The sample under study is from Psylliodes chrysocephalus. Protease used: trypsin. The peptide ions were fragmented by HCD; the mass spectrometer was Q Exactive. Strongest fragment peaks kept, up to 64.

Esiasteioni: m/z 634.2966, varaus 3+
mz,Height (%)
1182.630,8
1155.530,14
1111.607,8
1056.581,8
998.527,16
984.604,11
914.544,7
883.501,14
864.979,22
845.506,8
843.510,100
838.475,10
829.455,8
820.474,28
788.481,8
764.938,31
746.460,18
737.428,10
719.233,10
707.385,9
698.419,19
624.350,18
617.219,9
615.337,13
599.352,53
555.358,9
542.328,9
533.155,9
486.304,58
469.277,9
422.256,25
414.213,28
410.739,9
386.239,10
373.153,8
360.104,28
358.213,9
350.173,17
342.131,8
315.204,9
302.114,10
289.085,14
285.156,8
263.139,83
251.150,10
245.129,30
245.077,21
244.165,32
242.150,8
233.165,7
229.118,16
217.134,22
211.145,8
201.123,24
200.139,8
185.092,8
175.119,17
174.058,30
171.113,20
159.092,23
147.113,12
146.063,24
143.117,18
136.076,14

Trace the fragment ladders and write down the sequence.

The neutral mass is 1899.868 Da for the 3+ precursor at m/z 634.2966.

y ions read from the C-terminal end; the starting point is water plus a proton (19.018):
y1 147.113: +128.095 = K
y2 244.165: +97.052 = P
y3 315.204: +71.039 = A
y4 386.239: +71.035 = A
y(n) 542.328: +156.089 = a gap consistent with R, or G + V
y(n) 599.352: +57.024 = G
y(n) 698.419: +99.067 = V
y(n) 883.501: +185.082 = a gap consistent with A + N, or G + Q
y(n) 998.527: +115.026 = D
y(n) 1111.607: +113.080 = L/I
From the last y ion to the whole peptide (MH+): 789.27 = a gap (residues unknown)

b series read N-terminus first; origin at a proton (1.007):
b1 174.058: +173.051 = M with the terminal +42.01
b2 289.085: +115.027 = D
b4 533.155: +244.070 = a gap consistent with D + E, or M(+15.99) + P
b5 719.233: +186.078 = W

Between the cleavages of b 719.233 and y 1111.607, by the precursor mass: 71.04 = A

The steps fix (+42.01)-MD<gap 244.070>WALD<gap 185.082>VG<gap 156.089>AAPK, where a mass stands for residues that they leave open. Read L as L or I.

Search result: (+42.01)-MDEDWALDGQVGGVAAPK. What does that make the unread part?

244.070 Da is ED, whose residues add up to 244.070.
185.082 Da is GQ, whose residues add up to 185.080.
156.089 Da is GV, whose residues add up to 156.090.
Peptide mass: 1899.867 Da (calculated).

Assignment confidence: 0.99
Assigned peaks:
* 146.063 = a1
* 147.113 = y1
* 159.092 = W immonium
* 174.058 = b1
* 242.150 = internal VAA
* 244.165 = y2
* 285.156 = internal GQV
* 289.085 = b2
* 315.204 = y3
* 360.104 = internal DED
* 373.153 = internal DWA
* 386.239 = y4
* 533.155 = b4
* 542.328 = y6
* 599.352 = y7
* 698.419 = y8
* 719.233 = b5
* 883.501 = y10
* 998.527 = y11
* 1111.607 = y12